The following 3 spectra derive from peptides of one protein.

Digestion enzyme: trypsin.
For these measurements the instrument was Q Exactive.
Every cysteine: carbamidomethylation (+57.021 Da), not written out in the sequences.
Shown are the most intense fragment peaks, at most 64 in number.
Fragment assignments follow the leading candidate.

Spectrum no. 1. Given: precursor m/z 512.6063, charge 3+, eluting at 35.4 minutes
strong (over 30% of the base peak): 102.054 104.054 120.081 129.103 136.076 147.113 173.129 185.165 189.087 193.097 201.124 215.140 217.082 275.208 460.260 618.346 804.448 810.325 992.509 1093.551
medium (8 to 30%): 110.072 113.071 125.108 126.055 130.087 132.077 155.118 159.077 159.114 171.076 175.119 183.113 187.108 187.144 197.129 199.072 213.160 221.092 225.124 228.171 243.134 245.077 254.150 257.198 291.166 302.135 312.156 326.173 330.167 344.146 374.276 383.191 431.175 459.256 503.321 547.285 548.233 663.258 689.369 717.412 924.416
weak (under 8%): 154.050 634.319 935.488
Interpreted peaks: 102.054 Imm-E; 104.054 Imm-M; 129.103 y1-H2O; 130.087 y1-NH3; 147.113 y1; 173.129 a2; 183.113 b2-H2O; 201.124 b2; 257.198 y2-H2O; 275.208 y2; 302.135 int. SVD; 312.156 b3-H2O; 330.167 b3; 344.146 int. VDE; 374.276 y3; 431.175 int. SVDE; 503.321 y4; 547.285 y10 2+; 618.346 y5; 717.412 y6; 804.448 y7; 935.488 y8; 992.509 y9; 1093.551 y10
Peptide: LSELTGMSVDEVKK
Match confidence: 0.99

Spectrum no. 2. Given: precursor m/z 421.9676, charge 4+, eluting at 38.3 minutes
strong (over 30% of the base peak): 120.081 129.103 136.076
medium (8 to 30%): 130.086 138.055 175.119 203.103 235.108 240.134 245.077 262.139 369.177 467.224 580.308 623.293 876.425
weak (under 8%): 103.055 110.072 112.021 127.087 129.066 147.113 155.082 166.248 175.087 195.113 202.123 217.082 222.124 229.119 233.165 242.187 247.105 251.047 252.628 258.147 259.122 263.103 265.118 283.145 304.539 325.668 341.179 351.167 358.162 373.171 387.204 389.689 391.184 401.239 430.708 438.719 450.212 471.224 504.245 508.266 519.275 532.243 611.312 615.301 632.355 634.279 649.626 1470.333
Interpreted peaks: 120.081 Imm-F; 129.103 y1-H2O; 130.086 y1-NH3; 136.076 Imm-Y; 147.113 y1; 217.082 int. DE-CO; 229.119 int. ID; 240.134 b2-NH3; 242.187 int. LK; 245.077 int. DE; 262.139 y2; 325.668 y10 4+; 358.162 int. IDE; 369.177 b3-NH3; 373.171 y3-H2O; 391.184 y3; 438.719 y7 2+; 519.275 y4; 532.243 b4-NH3; 632.355 y5; 876.425 y7
Peptide: QKEYFIDELKEDK
Match confidence: 0.99

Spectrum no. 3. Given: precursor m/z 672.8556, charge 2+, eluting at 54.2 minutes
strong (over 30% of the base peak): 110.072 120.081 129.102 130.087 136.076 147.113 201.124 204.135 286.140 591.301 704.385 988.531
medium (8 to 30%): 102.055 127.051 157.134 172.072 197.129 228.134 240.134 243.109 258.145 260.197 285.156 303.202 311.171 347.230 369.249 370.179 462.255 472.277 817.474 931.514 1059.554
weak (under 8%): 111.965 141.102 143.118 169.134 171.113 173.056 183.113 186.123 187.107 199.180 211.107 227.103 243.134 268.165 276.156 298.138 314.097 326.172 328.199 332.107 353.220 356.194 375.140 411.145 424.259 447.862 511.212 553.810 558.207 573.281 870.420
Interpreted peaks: 102.055 Imm-E; 129.102 y1-H2O; 130.087 y1-NH3; 147.113 y1; 173.056 b2; 243.109 int. AGN; 258.145 a3; 260.197 y2; 285.156 int. GNL; 286.140 b3; 314.097 int. EDS-H2O; 332.107 int. EDS; 347.230 y3; 356.194 int. LAGN; 462.255 y4; 511.212 b6-NH3; 573.281 y5-H2O; 591.301 y5; 704.385 y6; 817.474 y7; 931.514 y8; 988.531 y9
Peptide: GDLAGNLIEDSLK
Match confidence: 0.99

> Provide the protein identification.
Trigger factor (tig, S5ZTX2, Treponema pedis).

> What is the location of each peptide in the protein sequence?
GDLAGNLIEDSLK (66-78), LSELTGMSVDEVKK (395-408), QKEYFIDELKEDK (415-427).

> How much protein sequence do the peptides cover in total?
The protein has 455 residues and they cover 40 of them (9%).